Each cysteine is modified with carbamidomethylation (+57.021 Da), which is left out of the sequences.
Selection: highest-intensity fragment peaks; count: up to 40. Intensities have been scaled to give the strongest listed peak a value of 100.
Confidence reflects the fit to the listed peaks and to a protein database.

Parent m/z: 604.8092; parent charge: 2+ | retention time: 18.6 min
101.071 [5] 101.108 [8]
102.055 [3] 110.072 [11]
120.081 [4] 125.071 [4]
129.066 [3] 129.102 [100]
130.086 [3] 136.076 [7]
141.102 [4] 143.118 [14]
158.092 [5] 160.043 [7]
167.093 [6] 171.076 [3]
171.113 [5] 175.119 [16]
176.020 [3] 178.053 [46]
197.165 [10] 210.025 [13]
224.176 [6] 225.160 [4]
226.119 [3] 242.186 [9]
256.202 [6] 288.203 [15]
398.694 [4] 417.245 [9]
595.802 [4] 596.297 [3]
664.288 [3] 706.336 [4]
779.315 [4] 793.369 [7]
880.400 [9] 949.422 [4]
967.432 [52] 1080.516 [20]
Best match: KLSSSSSDELR (99%)
Molecular formula: C48H85N15O21 | Bond coverage: 8 of 10 | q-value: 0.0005 | Observed mass: 1207.604 Da
Peaks accounted for:
101.108,a1
102.055,imm E
158.092,y1-NH3
175.119,y1
224.176,b2-H2O
225.160,b2-NH3
242.186,b2
288.203,y2
417.245,y3
595.802,p-H2O++
596.297,p-NH3++
706.336,y6
793.369,y7
880.400,y8
949.422,y9-H2O
967.432,y9
1080.516,y10

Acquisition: Sampled organism(s): Macrostomum lignano. Sample conditions: strain: DV1; material: adhesive footprints. Proteins were cut into peptides with trypsin. Precursors were fragmented using HCD; instrument: Q Exactive.